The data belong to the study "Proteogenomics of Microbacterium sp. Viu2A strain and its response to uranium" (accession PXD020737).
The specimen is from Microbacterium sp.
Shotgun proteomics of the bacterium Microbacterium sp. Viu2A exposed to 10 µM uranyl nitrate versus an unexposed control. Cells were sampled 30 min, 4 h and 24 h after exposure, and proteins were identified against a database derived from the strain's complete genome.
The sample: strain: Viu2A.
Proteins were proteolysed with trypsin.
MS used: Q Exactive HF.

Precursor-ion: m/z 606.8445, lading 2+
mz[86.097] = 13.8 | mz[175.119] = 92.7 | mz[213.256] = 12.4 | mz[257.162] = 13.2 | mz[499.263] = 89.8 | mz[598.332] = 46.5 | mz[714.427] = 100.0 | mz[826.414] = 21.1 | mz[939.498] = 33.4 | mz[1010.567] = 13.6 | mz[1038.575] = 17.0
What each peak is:
mz,ion
175.119,y1 +R
714.427,y7
499.263,b4
826.414,b8
939.498,b9 +L
1038.575,b10 +V
257.162,y2-NH3
1010.567,a10
598.332,precursor-NH3^2
86.097,Imm-L/I
Best hit: RINDQAGALVR
Posterior probability: 0.90
Other candidates: n/a
Intensity explained: 97%
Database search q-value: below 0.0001
Residues whose order the peaks leave open: R1-D4, Q5-A8